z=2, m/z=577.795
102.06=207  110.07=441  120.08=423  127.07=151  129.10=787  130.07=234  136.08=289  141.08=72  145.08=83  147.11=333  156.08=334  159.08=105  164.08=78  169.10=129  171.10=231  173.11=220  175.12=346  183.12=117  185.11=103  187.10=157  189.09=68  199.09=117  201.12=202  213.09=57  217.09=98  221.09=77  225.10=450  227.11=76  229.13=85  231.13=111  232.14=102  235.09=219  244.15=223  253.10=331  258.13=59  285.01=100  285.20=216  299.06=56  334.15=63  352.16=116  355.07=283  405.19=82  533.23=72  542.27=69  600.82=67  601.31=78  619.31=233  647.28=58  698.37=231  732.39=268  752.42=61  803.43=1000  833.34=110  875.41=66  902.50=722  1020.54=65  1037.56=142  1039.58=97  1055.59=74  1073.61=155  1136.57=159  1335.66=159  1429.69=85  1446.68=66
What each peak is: 175.12: y1 +R, 619.31: y5, 732.39: y6 +L, 803.43: y7 +A, 902.50: y8 +V, 253.10: b2 +DH, 352.16: b3 +V, 334.15: b3-H2O, 405.19: b4-H2O, 225.10: a2, 102.06: E immonium, 110.07: H immonium
Leading candidate: DHVALSEVER
Est. probability: 99%
Mods: none; Matched intensity: 35%; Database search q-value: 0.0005; Specificity: one end was not made by the enzyme

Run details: Peptides were generated by digestion with trypsin.